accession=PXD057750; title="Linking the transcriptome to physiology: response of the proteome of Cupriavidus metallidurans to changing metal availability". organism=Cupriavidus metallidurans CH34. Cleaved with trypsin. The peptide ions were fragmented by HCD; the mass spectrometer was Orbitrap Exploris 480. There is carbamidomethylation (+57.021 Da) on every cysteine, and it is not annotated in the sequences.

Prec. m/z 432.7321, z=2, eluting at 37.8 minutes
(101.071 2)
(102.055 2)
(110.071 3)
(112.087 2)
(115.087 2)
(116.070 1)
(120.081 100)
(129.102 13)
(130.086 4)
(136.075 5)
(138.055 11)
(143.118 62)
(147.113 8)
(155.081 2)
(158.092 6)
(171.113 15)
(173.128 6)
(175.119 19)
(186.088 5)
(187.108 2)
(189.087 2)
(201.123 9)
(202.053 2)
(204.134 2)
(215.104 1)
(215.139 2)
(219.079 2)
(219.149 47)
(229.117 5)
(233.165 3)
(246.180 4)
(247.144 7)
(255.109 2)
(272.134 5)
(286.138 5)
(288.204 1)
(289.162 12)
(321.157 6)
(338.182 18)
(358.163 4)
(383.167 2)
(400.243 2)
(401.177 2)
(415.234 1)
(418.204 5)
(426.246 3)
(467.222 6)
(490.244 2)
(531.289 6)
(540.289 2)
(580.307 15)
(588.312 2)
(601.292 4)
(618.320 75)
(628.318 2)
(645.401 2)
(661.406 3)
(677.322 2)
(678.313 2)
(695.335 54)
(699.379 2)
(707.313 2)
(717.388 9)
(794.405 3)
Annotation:
102.055  immonium E
112.087  immonium R-NH3
120.081  immonium F
158.092  y1-NH3
173.128  int SL-CO
175.119  y1
187.108  int VS
201.123  int SL
219.149  a2
247.144  b2
272.134  y2-NH3
289.162  y2
401.177  y3-NH3
418.204  y3
531.289  y4
601.292  y5-NH3
618.320  y5
699.379  y6-H2O
717.388  y6
Best hit: FVSLENR
How sure: 99%
Runners-up: none found
Mass error: -0.5 ppm
Share of listed intensity explained: 52%
Bonds covered: 6 of 6
Apparently also in the isolation window: AVDLEYR [z=2] - b2 171.113, b3 286.138, y2 338.182, y3 467.222, y4 580.307, y5 695.335, y6 794.405